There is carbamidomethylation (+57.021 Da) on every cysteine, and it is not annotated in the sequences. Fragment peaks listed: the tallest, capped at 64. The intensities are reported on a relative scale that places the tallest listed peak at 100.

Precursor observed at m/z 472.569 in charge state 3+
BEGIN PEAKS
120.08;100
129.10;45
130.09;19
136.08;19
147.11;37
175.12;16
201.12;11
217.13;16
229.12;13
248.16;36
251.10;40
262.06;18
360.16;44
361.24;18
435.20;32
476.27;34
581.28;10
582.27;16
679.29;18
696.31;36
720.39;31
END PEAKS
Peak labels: 147.11 y1 | 248.16 y2 | 361.24 y3 | 476.27 y4 | 720.39 y6 | 435.20 b3 | 582.27 b4 | 696.31 b5 | 129.10 y1-H2O | 130.09 y1-NH3 | 679.29 b5-NH3 | 251.10 a2 | 201.12 internal DL-CO | 229.12 internal DL | 360.16 internal PFD | 581.28 internal YRFN | 120.08 imm. F | 136.08 imm. Y
Candidate sequences:
  DYRFNPFDLTK (confident)
Molecular formula: C66H94N16O19; Calculated mass: 1414.6881 Da; Backbone bonds with an ion: 7 of 10; Measured neutral mass: 1414.685 Da

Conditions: The origin of the sample is Microbacterium sp. Recorded for this sample: strain: HG3. The enzyme used for digestion was trypsin. The instrument was Q Exactive HF.